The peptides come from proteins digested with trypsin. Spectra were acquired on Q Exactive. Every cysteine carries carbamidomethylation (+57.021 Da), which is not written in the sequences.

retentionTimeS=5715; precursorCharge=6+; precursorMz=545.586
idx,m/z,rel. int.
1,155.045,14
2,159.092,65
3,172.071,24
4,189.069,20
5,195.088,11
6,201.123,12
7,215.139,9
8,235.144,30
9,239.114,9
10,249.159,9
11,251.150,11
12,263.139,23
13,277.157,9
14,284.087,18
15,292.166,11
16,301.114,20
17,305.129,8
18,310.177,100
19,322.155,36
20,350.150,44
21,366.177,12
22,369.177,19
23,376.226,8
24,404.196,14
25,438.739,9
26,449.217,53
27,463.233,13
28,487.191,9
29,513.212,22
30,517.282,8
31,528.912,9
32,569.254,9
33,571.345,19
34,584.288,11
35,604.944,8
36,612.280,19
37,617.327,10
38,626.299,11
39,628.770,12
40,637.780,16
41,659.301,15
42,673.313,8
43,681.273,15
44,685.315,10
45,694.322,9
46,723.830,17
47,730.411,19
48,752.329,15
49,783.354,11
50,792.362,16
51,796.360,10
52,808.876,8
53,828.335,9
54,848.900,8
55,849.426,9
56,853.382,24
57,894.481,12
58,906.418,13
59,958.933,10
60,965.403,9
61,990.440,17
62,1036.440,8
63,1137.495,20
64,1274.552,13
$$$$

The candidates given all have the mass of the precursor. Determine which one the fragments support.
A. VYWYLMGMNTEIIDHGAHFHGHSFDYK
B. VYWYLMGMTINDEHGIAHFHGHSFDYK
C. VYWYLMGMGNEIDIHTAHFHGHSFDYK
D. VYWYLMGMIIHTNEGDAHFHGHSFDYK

C
Matched b and y fragment ions: 13 for A, 13 for B, 18 for C and 13 for D.

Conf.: very strong, 99%
Fragment assignments:
159.09 imm(W)
172.07 internal-GN
189.07 internal-MG
195.09 internal-HG
235.14 a2
239.11 internal-HT
251.15 internal-IH
263.14 b2
292.17 y2-H2O
301.11 internal-GNE
310.18 y2
322.16 internal-YW-CO
350.15 internal-YW
366.18 internal-DIH
449.22 b3
463.23 internal-WYL
487.19 internal-HSFD
513.21 internal-YWY
569.25 y9^2+
584.29 a4
612.28 b4
626.30 internal-YWYL
637.78 y10^2+
659.30 y5
673.31 y11^2+
685.32 y17^3+
723.83 y12^2+
783.35 y13-H2O^2+
792.36 y13^2+
796.36 y6
848.90 y14^2+
853.38 y7
906.42 y15^2+
990.44 y8
1137.50 y9
1274.55 y10